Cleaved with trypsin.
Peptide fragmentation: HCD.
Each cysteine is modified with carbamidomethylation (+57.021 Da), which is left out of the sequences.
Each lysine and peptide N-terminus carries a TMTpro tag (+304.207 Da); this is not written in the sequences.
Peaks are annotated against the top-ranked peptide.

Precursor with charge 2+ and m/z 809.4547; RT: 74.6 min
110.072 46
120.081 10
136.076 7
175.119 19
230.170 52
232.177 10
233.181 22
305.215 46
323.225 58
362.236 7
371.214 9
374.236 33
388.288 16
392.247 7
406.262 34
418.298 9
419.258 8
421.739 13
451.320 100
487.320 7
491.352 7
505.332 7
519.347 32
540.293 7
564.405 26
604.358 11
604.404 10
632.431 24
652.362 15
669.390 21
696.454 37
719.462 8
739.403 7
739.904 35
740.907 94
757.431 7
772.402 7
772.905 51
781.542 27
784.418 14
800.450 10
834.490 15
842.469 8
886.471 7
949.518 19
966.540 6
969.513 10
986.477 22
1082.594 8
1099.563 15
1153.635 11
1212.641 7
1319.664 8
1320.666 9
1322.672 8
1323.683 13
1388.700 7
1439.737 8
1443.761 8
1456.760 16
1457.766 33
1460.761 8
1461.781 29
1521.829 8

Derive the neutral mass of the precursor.
By the relation M = (m/z − 1.00728) × 2, M is 1616.895 Da.

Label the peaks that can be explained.
451.320: y1+ +K, 669.390: y2+ +W(+31.99), 784.418: y3+ +D, 986.477: y5+ +SD, 1099.563: y6+ +L, 1212.641: y7+ +I, 406.262: b1+ +T, 519.347: b2+ +I, 632.431: b3+ +L, 719.462: b4+ +S, 834.490: b5+ +D, 949.518: b6+ +D, 652.362: y2-NH3+, 491.352: a2+, 800.450: parent-H2O++, 305.215: cleaved tag

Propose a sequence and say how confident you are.
TILSDDW(+31.99)K, 90%

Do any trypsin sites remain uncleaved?
Zero.

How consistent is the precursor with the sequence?
Compared with the calculated m/z (809.4526), the error amounts to +2.6 ppm.

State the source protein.
Contactin-1 (CNTN1, Q12860, Homo sapiens), residues 643 to 650.

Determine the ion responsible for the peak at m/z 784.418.
m/z 784.418 corresponds to y3+, i.e. the last 3 residues (DWK), charge 1+.